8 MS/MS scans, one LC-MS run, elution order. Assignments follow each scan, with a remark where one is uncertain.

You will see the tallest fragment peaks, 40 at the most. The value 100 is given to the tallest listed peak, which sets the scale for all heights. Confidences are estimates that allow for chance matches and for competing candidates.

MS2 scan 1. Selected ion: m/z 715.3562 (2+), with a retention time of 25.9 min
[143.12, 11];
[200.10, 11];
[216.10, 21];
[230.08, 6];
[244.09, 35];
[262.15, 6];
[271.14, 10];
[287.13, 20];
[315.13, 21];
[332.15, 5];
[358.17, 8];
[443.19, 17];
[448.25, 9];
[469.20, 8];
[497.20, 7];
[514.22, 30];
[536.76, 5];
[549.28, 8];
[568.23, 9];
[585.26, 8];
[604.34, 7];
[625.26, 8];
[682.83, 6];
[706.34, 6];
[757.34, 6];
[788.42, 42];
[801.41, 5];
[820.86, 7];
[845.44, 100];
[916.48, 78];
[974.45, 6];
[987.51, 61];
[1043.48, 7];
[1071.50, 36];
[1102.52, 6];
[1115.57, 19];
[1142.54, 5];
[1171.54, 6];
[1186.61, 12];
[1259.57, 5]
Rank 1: [Carbamidomethyl]-GEAQAAGPSGVSVSR
Estimated probability: 0.45
Next best: GE[Carbamidomethyl]AQAAGPSGVSVSR (0.20); anything else (0.35)
The peaks do not settle the modification site.
Neutral mass: 1428.698 Da
Marked peaks (top candidate): 845.44: y9, 916.48: y10, 987.51: y11, 788.42: y8, 244.09: b2, 514.22: b5, 216.10: a2, 315.13: b3, 287.13: a3, 1115.57: y12, 443.19: b4, 1186.61: y13, 200.10: internal AQ, 271.14: internal AQA, 568.23: b6-NH3, 448.25: y4, 585.26: b6, 549.28: y12-H2O++, 625.26: b7-NH3, 497.20: b5-NH3, 604.34: y6, 262.15: y2, 706.34: prec-H2O++

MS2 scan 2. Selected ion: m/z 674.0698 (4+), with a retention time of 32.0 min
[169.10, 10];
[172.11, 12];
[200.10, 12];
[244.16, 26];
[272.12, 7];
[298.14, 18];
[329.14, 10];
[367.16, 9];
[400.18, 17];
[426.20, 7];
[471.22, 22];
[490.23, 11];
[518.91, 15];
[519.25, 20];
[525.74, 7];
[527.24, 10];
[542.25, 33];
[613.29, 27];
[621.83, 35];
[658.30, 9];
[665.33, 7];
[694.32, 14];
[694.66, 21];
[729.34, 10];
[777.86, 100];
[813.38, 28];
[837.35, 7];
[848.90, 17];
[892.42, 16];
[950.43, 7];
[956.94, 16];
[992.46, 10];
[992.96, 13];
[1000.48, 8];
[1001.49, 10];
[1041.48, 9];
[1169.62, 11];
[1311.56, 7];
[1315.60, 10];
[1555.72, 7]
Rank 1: [Carbamidomethyl]-AAEAAAAPAESAAPAAGEEPSKEEGEPK
Estimated probability: 0.75
Next best: anything else (0.25)
Neutral mass: 2692.250 Da
Marked peaks: 777.86: y15++, 542.25: b6, 813.38: y16++, 613.29: b7, 244.16: y2, 471.22: b5, 694.66: y21+++ 13C, 519.25: y15+++ 13C, 298.14: internal PAE, 848.90: y17++, 400.18: b4, 892.42: y18++, 956.94: y19++, 518.91: y15+++, 694.32: y21+++, 992.96: y20++ 13C, 172.11: a2, 200.10: b2, 729.34: y14++, 527.24: internal PAESAA, 1001.49: y9 13C, 1315.60: y12, 169.10: internal AP, 329.14: b3, 992.46: y20++, 658.30: y12++, 1000.48: y9, 426.20: internal PAAGE, 272.12: internal AEA

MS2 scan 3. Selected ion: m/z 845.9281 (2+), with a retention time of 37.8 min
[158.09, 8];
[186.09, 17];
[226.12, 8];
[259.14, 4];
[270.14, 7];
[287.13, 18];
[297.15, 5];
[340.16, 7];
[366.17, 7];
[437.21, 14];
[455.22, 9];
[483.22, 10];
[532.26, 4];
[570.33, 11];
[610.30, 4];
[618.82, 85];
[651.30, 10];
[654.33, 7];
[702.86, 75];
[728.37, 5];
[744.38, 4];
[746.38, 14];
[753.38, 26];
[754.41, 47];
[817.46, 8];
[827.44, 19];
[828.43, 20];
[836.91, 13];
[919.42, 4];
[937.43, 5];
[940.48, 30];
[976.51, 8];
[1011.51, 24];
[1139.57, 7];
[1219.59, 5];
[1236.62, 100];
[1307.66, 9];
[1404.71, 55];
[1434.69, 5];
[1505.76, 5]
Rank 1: [Carbamidomethyl]-GATPAPQAGEPSPGLGAR
Estimated probability: 0.50
Next best: anything else (0.50)
Neutral mass: 1689.842 Da
Marked peaks: 1236.62: y13, 618.82: y13++, 702.86: y15++, 1404.71: y15, 754.41: y8, 940.48: y10, 753.38: y16++, 1011.51: y11, 287.13: b3, 186.09: b2, 437.21: b5-H2O, 836.91: prec-H2O++, 570.33: y6, 483.22: internal PQAGE, 455.22: b5, 1307.66: y14, 226.12: internal PQ, 158.09: a2, 270.14: internal ATP, 1139.57: y12, 654.33: y14++, 366.17: b4-H2O, 1505.76: y16, 297.15: internal APQ, 937.43: b10, 1219.59: y13-NH3, 610.30: y13-NH3++, 744.38: y16-H2O++, 919.42: b10-H2O, 259.14: a3

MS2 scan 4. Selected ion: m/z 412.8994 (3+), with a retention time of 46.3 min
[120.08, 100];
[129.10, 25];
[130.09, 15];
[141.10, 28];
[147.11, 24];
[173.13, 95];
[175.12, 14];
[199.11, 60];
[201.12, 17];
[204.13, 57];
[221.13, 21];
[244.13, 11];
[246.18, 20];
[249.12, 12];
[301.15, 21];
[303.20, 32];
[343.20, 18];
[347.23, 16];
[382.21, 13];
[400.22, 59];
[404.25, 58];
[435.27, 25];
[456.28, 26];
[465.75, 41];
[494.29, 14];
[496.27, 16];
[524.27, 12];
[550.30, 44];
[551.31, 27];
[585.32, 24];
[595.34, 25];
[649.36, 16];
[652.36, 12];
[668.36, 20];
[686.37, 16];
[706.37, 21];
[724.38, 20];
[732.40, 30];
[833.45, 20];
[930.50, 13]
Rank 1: unassigned
Neutral mass: 1235.676 Da

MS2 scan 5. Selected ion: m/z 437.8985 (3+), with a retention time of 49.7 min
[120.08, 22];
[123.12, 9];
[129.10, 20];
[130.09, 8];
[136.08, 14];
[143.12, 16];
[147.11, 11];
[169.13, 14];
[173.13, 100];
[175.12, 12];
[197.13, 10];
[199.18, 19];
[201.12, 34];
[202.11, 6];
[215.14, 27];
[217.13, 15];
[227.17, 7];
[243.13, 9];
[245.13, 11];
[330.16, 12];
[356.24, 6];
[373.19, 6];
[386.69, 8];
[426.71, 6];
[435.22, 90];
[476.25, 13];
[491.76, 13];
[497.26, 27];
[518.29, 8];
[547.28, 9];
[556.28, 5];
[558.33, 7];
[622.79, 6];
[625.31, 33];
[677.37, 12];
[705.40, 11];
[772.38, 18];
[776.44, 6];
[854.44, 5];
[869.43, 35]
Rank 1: SLELPFQGAH[Carbamidomethyl]R
Estimated probability: 0.70
Next best: anything else (0.30)
Neutral mass: 1310.674 Da
Marked peaks: 173.13: a2, 435.22: y7++, 869.43: y7, 201.12: b2, 625.31: y5, 215.14: internal LE-CO, 497.26: y4, 120.08: Imm-F, 772.38: y6, 217.13: internal PF-CO, 491.76: y8++, 330.16: b3, 175.12: y1, 245.13: internal PF, 243.13: internal LE, 547.28: y9-H2O++, 386.69: y6++, 373.19: internal PFQ, 426.71: y7-NH3++, 556.28: y9++, 854.44: b8-H2O

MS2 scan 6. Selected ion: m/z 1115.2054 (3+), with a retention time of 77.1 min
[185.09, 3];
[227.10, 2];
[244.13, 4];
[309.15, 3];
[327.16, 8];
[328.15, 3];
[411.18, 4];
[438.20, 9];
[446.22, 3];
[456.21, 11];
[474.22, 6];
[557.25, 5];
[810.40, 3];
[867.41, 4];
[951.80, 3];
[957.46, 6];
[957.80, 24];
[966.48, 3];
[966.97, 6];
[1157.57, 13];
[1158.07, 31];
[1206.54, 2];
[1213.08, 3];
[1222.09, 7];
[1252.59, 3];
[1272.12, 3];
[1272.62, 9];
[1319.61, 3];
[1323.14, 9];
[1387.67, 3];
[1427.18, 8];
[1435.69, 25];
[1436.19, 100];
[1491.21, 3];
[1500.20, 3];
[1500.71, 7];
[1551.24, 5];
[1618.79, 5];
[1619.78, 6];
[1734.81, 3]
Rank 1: AATTEPETTQPEGVVVN[Deamidated]GREEEQTAEEILSK
Estimated probability: 0.85
Next best: anything else (0.15)
Monoisotopic mass: 3342.5951 Da; Error: -0.2 ppm; Neutral mass: 3342.594 Da
Marked peaks: 1158.07: y21++ 13C, 1435.69: y26++, 1157.57: y21++, 456.21: b5-H2O, 1427.18: y26-NH3++, 327.16: b4-H2O, 1500.71: y27++ 13C, 957.46: y17-H2O++, 1619.78: y14 13C, 474.22: b5, 966.97: y17++ 13C, 1618.79: y14, 557.25: internal PETTQ, 867.41: y15++, 244.13: b3, 446.22: a5, 966.48: y17++, 328.15: internal TEP, 1272.12: y23++, 1491.21: y27-H2O++, 1213.08: y22-NH3++, 1500.20: y27++

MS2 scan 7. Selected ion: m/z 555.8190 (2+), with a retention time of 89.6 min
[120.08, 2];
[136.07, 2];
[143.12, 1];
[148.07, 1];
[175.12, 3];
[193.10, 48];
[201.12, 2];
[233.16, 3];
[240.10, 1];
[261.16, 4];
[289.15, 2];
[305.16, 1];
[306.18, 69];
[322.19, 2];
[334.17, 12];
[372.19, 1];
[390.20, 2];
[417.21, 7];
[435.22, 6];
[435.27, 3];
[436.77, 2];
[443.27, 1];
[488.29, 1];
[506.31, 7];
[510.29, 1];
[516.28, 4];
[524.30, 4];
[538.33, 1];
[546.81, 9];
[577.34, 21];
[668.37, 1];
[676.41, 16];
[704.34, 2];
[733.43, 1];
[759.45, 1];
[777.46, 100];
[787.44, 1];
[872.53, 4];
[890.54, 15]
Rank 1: [Carbamidomethyl]-YLTVAAIFR
Estimated probability: 0.80
Next best: anything else (0.20)
Neutral mass: 1109.623 Da
Marked peaks: 777.46: y7, 306.18: a2, 193.10: a1, 577.34: y5, 676.41: y6, 890.54: y8, 334.17: b2, 546.81: prec-H2O++, 417.21: b3-H2O, 506.31: y4, 435.22: b3, 261.16: internal IF, 872.53: y8-H2O, 516.28: b4-H2O, 175.12: y1, 233.16: internal IF-CO, 435.27: y3, 120.08: Imm-F, 136.07: Imm-Y, 436.77: y8-H2O++, 322.19: y2, 201.12: internal TV, 305.16: y2-NH3, 759.45: y7-H2O

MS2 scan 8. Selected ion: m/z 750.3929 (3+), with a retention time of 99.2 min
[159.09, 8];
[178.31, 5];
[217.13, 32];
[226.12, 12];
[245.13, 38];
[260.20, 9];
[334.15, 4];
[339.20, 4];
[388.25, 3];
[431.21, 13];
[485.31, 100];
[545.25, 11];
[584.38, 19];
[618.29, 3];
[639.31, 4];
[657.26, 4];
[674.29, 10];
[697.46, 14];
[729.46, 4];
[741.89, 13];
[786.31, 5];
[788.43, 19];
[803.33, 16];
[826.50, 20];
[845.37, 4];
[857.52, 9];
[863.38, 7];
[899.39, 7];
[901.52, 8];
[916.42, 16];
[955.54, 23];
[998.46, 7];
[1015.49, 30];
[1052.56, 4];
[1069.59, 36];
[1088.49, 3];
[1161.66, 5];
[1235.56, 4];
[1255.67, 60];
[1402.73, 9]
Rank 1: [Carbamidomethyl]-LGYAGNTEPQFIIPSC[Carbamidomethyl]IAIK
Estimated probability: 0.35
Next best: anything else (0.65)
Neutral mass: 2248.157 Da
Marked peaks: 788.43: y7, 260.20: y2, 901.52: y8, 863.38: b8, 1161.66: y10, 845.37: b8-H2O, 1235.56: b11, 1088.49: b10

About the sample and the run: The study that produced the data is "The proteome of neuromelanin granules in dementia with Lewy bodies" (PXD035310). In terms of species, the sample is from Homo sapiens. The protease used was trypsin. Instrument: Orbitrap Fusion Lumos, HCD.